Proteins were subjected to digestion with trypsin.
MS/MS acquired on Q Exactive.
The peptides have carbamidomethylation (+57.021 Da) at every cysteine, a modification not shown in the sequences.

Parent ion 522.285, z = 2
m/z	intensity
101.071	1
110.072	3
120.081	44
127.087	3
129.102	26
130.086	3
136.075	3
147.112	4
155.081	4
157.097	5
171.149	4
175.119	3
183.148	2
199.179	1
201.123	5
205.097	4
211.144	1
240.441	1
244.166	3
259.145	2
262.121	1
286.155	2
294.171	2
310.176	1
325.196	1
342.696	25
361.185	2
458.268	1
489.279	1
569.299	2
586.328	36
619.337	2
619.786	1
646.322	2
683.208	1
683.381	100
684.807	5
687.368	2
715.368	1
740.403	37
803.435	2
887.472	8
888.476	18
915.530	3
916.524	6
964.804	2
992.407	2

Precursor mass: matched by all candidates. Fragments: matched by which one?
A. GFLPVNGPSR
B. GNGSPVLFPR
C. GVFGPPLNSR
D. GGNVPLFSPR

C: GVFGPPLNSR.

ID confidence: 99%
Fragment ions:
120.08,imm(F)
127.09,internal-GP-CO
129.10,a2
155.08,internal-GP
157.10,b2
175.12,y1
183.15,internal-PL-CO
205.10,internal-FG
211.14,internal-PL
286.16,b3-H2O
361.19,b4
489.28,y4
569.30,y5-NH3
586.33,y5
683.38,y6
740.40,y7
887.47,y8